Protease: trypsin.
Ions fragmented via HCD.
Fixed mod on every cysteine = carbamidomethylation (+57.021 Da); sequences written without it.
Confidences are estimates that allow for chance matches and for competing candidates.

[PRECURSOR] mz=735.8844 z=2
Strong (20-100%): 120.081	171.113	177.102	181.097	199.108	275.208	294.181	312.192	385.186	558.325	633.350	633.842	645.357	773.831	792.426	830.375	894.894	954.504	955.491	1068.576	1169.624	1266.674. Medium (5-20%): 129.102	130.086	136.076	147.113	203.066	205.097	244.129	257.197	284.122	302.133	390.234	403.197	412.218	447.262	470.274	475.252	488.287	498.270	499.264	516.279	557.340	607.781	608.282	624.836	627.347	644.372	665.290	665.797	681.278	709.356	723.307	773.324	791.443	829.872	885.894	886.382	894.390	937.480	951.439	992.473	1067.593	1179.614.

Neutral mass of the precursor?
Result 1469.754 Da; calc: (m/z − 1.00728) × 2.

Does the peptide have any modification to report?
Yes - deamidation on N11.

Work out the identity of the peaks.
{"y1 +K": 147.113, "y2 +K": 275.208, "y3 +N[Deamidated]": 390.234, "y5 +PA": 558.325, "y6 +S": 645.357, "y7 +F": 792.426, "y8 +Y": 955.491, "y9 +I": 1068.576, "y10 +T": 1169.624, "y11 +P": 1266.674, "y11++": 633.842, "b2 +GF": 205.097, "b4 +PT": 403.197, "b5 +I": 516.279, "y1-H2O": 129.102, "y1-NH3": 130.086, "y2-H2O": 257.197, "y6-H2O": 627.347, "y8-H2O": 937.480, "y11-H2O++": 624.836, "b4-H2O": 385.186, "b5-H2O": 498.270, "a2": 177.102, "a5": 488.287, "internal-PT-CO": 171.113, "internal-PT-H2O": 181.097, "internal-PT": 199.108, "internal-N[Deamidated]K": 244.129, "internal-PAN[Deamidated]": 284.122, "internal-PTI-H2O": 294.181, "internal-PTI": 312.192, "internal-PAN[Deamidated]K": 412.218, "internal-PTIY": 475.252, "internal-PTIYFS": 709.356, "F immonium": 120.081, "Y immonium": 136.076}

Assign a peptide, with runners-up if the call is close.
{"GFPTIYFSPAN[Deamidated]KK": 0.99}

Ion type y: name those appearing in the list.
y1, y2, y3, y5, y6, y7, y8, y9, y10 and y11.

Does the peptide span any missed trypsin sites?
Missed cleavage count: 1; located after K12.